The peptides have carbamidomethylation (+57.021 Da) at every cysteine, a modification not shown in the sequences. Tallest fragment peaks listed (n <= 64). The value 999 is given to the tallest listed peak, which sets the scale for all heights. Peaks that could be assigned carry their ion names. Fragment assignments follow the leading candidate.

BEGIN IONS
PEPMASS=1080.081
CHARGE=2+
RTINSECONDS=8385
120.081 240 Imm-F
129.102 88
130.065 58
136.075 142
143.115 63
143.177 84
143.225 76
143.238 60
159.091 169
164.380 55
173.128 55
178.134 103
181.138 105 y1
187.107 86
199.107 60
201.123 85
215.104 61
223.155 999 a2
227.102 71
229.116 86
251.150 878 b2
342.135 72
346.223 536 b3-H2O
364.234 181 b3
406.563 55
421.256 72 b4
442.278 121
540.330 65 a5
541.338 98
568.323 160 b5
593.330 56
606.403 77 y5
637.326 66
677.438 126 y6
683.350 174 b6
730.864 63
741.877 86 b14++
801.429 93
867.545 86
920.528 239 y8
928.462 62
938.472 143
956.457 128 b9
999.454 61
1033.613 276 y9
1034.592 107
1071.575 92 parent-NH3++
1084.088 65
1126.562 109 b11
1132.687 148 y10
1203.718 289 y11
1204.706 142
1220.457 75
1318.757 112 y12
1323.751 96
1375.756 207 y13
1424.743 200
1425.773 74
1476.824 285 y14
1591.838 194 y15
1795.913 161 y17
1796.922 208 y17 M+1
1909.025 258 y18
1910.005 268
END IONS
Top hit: HILGFDTGDAVLNEAAQILR[Label:13C(6)] [very strong, 99%]
Molecular formula: C89[13C]6H153N27O30; Bond coverage: 14 of 19; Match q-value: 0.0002; Source protein: RNA transcription, translation and transport factor protein (RTRAF, Q9Y224); Position in protein: 186-205

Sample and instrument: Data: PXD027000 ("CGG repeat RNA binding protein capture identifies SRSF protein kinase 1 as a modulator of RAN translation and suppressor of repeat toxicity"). The sample was obtained from Homo sapiens. Triplex SILAC HEK293T, PP7-tagged RNA baits captured with PCP-3xFLAG on M2 FLAG beads; on-bead DTT reduction and trypsin digestion; 50 cm PepMap C18 nano-LC, 180 min gradient; Orbitrap Fusion. Sample details: strain: HEK293T; material: cells; extract: FLAG pull-down of PP7-tagged RNA. The enzyme used for digestion was trypsin. Measured on Orbitrap Fusion (HCD).